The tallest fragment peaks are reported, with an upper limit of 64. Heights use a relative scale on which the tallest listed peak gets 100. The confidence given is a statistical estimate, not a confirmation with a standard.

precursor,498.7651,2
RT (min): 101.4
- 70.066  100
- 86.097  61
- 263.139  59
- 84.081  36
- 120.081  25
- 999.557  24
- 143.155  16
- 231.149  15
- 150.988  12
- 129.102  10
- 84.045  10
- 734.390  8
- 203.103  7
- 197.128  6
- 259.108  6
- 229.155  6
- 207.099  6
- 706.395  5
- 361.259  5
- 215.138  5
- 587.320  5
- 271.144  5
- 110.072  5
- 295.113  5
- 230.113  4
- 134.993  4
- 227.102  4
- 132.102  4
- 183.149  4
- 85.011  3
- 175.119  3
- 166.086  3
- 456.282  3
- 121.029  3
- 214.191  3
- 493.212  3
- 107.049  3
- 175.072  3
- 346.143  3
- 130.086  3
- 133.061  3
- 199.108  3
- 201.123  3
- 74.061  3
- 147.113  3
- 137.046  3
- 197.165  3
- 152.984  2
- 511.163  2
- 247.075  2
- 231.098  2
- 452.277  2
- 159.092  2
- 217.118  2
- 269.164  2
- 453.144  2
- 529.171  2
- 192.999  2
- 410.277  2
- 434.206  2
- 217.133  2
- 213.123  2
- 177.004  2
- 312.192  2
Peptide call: KIVDMFPF
Estimated confidence: good, 90%
Also possible: none
Modifications: none
Calculated monoisotopic mass: 995.5150 Da
Mass error: +0.6 ppm
Matched intensity: 58%
Bonds covered: 4 of 7
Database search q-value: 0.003
Precursor neutral mass: 995.516 Da
Stretches of unproven order: K1-D4
Annotation: imm P 70.066; imm L/I 86.097; y2 263.139; imm K-17 84.081; imm F 120.081; b6 734.390; a6 706.395; b5 587.320; y1 166.086; b4 456.282; a2 214.191; internal-VDMF 493.212; internal-VDM 346.143; internal-DM 247.075

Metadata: The digest was prepared with trypsin. The mass spectrometer used for acquisition was Q Exactive.